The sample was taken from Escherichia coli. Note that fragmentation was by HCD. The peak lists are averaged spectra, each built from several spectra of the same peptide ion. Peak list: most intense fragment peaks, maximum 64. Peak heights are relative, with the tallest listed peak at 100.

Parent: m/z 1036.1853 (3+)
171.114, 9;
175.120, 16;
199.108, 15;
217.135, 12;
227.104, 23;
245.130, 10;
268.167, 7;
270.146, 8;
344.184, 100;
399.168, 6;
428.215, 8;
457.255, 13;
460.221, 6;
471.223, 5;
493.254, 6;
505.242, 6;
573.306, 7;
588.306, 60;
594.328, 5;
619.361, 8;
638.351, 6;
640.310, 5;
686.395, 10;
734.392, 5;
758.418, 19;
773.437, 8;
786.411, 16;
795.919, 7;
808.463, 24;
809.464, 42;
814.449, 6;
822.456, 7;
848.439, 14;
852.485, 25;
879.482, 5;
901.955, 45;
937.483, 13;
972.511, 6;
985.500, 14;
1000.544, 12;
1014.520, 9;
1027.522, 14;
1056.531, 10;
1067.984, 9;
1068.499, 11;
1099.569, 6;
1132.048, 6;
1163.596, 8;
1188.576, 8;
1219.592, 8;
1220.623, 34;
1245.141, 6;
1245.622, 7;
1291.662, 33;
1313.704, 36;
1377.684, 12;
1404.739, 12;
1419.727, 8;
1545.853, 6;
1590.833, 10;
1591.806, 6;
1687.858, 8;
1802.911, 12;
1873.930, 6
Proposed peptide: GYGNLIIIKHNDDYLSAYAHNDTMLVR (0.90)
Modifications: none | Bonds covered: 13 of 26 | Protein match: Murein hydrolase activator NlpD (nlpD, P0ADA3)
Ion assignments: y1 = 175.12, y5 = 619.36, y6 = 734.39, y7 = 848.44, y8 = 985.50, y8++ = 493.25, y9 = 1056.53, y10 = 1219.59, y12 = 1377.68, y18++ = 1067.98, y19++ = 1132.05, y20++ = 1188.58, y21++ = 1245.14, b5 = 505.24, y18++ iso1 = 1068.50, y21++ iso1 = 1245.62